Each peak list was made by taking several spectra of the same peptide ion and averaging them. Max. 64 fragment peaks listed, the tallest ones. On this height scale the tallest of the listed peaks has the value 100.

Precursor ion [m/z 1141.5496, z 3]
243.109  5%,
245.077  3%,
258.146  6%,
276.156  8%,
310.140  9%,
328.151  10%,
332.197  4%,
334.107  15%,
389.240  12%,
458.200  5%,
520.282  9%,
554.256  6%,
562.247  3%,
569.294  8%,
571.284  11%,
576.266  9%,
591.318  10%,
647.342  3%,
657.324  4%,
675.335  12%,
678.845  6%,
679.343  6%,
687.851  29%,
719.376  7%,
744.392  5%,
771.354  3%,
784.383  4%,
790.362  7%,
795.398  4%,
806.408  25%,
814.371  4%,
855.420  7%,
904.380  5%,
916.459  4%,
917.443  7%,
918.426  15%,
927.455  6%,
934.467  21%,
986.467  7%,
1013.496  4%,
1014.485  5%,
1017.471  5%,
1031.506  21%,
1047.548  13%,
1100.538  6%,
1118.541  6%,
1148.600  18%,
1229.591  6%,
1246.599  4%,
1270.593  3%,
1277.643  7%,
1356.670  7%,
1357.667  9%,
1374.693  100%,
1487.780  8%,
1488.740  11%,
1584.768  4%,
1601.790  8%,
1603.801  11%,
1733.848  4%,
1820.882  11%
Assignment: AFLDEVDQLSQQN[Deamidated]ISMDLPETLQSQAMLEK
Assignment confidence: very high, 99%
Chemical formula: C146H236N36O54S2 | Intensity explained: 59% | Bonds covered: 21 of 29 | From protein: Protein HemX (hemX, P09127) | Species: Escherichia coli | Order not fixed by the main ion series: A1-L3, D4-E5, Q12-S15, M16-D17, E29-K30
Fragment matches: {"internal-DE": 245.08, "y2-H2O": 258.15, "y2": 276.16, "internal-PET-H2O": 310.14, "internal-PET": 328.15, "b3": 332.20, "internal-SMD": 334.11, "y3": 389.24, "y4": 520.28, "internal-PETLQ": 569.29, "b5": 576.27, "y5": 591.32, "a6": 647.34, "b6-H2O": 657.32, "b6": 675.34, "y12-H2O 2+": 678.85, "y12-NH3 2+": 679.34, "y12 2+": 687.85, "y6": 719.38, "y13 2+": 744.39, "b7": 790.36, "y7": 806.41, "y8-H2O": 916.46, "y8-NH3": 917.44, "b8": 918.43, "y8": 934.47, "b9-H2O": 1013.50, "b9-NH3": 1014.49, "b9": 1031.51, "y9": 1047.55, "b10": 1118.54, "y10": 1148.60, "b11": 1246.60, "y11": 1277.64, "y13": 1487.78, "b14-H2O": 1584.77, "y15": 1733.85}

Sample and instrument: The material is from Escherichia coli. Dissociation method: HCD.